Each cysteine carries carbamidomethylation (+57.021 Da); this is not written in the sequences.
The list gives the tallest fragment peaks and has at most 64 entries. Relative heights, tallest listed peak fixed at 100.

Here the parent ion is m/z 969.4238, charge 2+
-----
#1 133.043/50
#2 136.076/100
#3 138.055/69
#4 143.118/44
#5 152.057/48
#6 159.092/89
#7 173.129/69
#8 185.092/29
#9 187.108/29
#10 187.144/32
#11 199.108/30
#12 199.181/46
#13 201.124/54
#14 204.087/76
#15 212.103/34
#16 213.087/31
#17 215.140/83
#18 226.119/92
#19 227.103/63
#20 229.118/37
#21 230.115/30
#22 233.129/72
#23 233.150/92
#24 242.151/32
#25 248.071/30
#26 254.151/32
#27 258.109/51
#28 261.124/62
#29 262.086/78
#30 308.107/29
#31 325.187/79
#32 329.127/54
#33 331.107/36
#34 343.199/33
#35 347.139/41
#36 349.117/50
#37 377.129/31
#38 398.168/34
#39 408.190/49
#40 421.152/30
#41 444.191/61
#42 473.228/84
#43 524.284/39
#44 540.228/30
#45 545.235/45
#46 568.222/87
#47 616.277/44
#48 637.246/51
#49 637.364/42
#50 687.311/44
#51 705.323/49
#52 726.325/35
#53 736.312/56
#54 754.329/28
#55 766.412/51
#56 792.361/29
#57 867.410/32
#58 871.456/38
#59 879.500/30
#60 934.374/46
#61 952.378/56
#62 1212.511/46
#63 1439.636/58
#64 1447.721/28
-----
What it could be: {"TCSLTAASCPYFCSVLT": "probable"}
Chemical formula: C82H128N20O28S3 | Mass error: -2.0 ppm | Share of listed intensity explained: 39% | Bonds covered: 7 of 16 | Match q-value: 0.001 | Species: Mus musculus | Precursor neutral mass: 1936.833 Da | Peptide ends: one end was not made by the enzyme
Identified fragments:
233.150 → y2
262.086 → b2
349.117 → b3
705.323 → b7
792.361 → b8
952.378 → b9
1212.511 → b11
215.140 → y2-H2O
331.107 → b3-H2O
444.191 → b4-H2O
545.235 → b5-H2O
616.277 → b6-H2O
687.311 → b7-H2O
934.374 → b9-H2O
212.103 → int(AAS-H2O)
230.115 → int(AAS)
329.127 → int(CSV-H2O)
347.139 → int(CSV)
408.190 → int(PYF)
421.152 → int(CPY)
568.222 → int(CPYF)
133.043 → immonium C(cam)
136.076 → immonium Y

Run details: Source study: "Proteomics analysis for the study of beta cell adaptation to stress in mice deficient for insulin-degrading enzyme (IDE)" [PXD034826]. Derived from Mus musculus. Recorded for this sample: strain: NOD; material: pancreatic islets. Protein cleavage by trypsin. Measured on timsTOF. The software merged each recognised isotope cluster into one peak at charge 1.